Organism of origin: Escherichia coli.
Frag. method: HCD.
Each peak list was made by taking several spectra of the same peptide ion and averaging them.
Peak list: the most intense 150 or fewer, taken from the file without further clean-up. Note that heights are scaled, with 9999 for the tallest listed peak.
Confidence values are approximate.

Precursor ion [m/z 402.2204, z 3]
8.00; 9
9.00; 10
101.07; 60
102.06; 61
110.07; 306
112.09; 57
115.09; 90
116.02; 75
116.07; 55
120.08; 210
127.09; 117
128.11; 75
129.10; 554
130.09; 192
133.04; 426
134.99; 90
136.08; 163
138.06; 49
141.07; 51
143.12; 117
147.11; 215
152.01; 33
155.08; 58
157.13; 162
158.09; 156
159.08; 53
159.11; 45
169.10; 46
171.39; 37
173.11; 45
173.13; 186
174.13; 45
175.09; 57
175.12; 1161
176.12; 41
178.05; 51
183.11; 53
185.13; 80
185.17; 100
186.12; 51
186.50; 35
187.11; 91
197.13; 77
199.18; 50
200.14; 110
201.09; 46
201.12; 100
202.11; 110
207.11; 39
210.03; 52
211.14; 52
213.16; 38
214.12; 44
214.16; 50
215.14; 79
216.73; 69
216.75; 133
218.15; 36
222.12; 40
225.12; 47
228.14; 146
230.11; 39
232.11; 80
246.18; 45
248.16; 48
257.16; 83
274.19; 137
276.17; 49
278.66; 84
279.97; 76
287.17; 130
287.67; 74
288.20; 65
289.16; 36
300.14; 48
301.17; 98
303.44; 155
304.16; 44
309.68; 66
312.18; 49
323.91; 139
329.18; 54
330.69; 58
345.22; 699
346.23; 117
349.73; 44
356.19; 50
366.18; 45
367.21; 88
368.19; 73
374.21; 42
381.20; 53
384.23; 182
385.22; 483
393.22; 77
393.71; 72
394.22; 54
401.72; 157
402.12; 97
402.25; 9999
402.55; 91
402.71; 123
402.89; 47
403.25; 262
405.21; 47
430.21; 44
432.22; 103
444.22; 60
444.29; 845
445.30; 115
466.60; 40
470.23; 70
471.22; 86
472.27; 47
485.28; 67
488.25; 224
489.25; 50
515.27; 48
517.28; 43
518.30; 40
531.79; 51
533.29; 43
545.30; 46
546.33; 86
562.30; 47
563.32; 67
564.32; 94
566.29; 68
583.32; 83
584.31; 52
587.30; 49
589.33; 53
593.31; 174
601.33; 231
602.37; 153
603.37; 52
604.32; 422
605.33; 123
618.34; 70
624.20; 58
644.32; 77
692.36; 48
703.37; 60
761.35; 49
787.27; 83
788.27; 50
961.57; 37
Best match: SGKTNLC(cam)VAVR
Reliability: almost certain
Calculated mass: 1203.6394 Da | Bonds covered: 7 of 10 | Protein: S-(hydroxymethyl)glutathione dehydrogenase (frmA, P25437) | Protein's organism: Escherichia coli | Order not shown by the fragments: S1-T4
Interpreted peaks: Imm-R-NH3 (112.09), Imm-C(cam) (133.04), y1-NH3 (158.09), y3²⁺ (173.11), y1 (175.12), y1 isotope (176.12), y2-NH3 (257.16), y2 (274.19), internal GKT (287.17), b6²⁺ (301.17), internal TNL (329.18), y3 (345.22), y3 isotope (346.23), b4-H2O (356.19), b4 (374.21), internal C(cam)VAV (430.21), internal LC(cam)VA (444.22), y4 (444.29), y4 isotope (445.30), b5-H2O (470.23), b5-NH3 (471.22), b5 (488.25), b5 isotope (489.25), b6-H2O (583.32), b6-NH3 (584.31), y5-NH3 (587.30), b6 (601.33), y5 (604.32), y5 isotope (605.33), b7 (761.35)